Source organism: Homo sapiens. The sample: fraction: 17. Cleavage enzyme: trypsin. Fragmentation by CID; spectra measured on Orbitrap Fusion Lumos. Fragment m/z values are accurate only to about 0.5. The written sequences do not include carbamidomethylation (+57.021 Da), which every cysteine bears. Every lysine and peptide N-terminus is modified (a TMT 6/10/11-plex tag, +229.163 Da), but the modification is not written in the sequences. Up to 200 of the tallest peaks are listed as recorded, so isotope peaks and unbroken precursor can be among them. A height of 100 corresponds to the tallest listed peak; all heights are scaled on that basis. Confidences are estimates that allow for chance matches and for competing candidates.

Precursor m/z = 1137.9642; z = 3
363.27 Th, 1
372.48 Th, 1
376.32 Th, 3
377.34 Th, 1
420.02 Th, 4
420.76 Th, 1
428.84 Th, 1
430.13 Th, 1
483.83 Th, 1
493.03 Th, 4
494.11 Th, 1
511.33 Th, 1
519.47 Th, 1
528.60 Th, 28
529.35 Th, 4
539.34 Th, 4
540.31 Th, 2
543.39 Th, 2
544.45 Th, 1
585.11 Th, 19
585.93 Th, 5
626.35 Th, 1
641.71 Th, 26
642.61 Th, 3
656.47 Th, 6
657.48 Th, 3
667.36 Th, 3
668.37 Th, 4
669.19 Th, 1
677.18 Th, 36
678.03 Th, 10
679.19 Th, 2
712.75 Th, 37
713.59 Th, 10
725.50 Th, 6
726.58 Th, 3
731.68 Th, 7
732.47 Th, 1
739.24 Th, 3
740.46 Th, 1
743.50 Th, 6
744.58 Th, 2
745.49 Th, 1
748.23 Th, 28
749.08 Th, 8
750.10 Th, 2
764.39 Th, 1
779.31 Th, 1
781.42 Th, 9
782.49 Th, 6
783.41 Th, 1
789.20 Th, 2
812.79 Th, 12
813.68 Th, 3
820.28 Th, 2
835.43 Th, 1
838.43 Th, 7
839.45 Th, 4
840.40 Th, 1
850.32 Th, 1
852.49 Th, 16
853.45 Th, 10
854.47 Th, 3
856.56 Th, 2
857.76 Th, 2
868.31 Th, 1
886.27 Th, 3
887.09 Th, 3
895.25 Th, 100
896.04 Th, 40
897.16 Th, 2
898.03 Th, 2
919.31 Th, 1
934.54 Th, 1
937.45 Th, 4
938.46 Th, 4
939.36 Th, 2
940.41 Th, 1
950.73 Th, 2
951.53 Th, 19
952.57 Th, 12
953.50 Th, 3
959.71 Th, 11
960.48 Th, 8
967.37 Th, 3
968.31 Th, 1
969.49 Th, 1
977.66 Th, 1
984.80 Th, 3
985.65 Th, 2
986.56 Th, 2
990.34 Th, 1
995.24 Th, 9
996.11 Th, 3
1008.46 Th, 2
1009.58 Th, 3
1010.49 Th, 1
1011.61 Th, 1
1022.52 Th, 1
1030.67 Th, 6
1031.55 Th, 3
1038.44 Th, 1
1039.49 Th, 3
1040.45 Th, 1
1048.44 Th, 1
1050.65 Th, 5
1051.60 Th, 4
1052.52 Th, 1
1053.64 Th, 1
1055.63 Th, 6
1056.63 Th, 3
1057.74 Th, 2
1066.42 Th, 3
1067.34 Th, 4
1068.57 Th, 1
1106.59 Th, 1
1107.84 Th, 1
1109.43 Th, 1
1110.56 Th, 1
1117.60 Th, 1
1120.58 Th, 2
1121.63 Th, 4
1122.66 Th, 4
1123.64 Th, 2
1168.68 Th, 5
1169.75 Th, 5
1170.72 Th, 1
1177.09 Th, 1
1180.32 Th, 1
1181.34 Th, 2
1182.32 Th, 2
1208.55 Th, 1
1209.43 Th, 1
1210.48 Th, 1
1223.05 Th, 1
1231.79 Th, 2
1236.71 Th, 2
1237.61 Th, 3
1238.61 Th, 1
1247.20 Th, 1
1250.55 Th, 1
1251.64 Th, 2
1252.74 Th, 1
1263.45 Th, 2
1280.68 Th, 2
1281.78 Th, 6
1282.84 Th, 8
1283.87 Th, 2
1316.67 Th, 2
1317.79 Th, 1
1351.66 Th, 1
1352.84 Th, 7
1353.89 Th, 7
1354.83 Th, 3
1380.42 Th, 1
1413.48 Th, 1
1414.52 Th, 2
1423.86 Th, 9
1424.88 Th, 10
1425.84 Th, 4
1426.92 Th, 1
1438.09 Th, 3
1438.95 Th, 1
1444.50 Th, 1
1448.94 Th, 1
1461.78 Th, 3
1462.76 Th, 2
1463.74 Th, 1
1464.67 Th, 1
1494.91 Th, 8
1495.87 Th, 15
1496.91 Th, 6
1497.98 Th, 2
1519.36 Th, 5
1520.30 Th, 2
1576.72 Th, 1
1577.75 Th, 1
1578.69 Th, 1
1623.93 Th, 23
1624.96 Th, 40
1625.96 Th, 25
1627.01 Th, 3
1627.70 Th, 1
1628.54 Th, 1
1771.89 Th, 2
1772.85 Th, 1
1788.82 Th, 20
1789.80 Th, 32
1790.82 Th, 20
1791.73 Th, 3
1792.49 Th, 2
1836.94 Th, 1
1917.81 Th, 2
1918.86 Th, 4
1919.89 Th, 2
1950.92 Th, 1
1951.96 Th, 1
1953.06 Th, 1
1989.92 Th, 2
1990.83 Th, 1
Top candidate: TVLLSLQALLAAAEPDDPQDAVVANQYK
Confidence in the match: firm
Alternative assignments: nothing close
Modifications: only the fixed ones | Source protein: Ubiquitin-conjugating enzyme E2 K (UBE2K, P61086) | Protein positions: 108-135 | Protein's organism: Homo sapiens | Measured neutral mass: 3410.871 Da | Order not shown by the fragments: T1-L3, L6-Q7, P15-D17, P18-D20
Assignments: 895.25 = y14++, 712.75 = b12++, 677.18 = b11++, 748.23 = b13++, 528.60 = b8++, 641.71 = b10++, 1623.93 = b14+, 1788.82 = y14+, 585.11 = b9++, 951.53 = y6+, 852.49 = y5+, 952.57 = y6+ isotope, 812.79 = b14++, 959.71 = y15++, 853.45 = y5+ isotope, 1424.88 = b12+ isotope, 995.24 = y16++, 781.42 = y4+, 1423.86 = b12+, 1494.91 = b13+, 838.43 = b6-H2O+, 1352.84 = b11+, 1281.78 = b10+, 1055.63 = b8+, 725.50 = b5-H2O+, 782.49 = y4+ isotope, 656.47 = b4+, 743.50 = b5+, 1030.67 = y17++, 1168.68 = b9+, 1169.75 = b9+ isotope, 1050.65 = y7+, 839.45 = b6-H2O+ isotope, 539.34 = y2+, 1122.66 = y19++, 1121.63 = y8+, 376.32 = y1+, 1461.78 = y11+, 657.48 = b4+ isotope, 667.36 = y3+, 1056.63 = b8+ isotope, 984.80 = b7+, 726.58 = b5-H2O+ isotope, 1462.76 = y11+ isotope, 1280.68 = b23++, 543.39 = b3+, 540.31 = y2+ isotope, 985.65 = b7+ isotope, 744.58 = b5+ isotope, 377.34 = y1+ isotope, 544.45 = b3+ isotope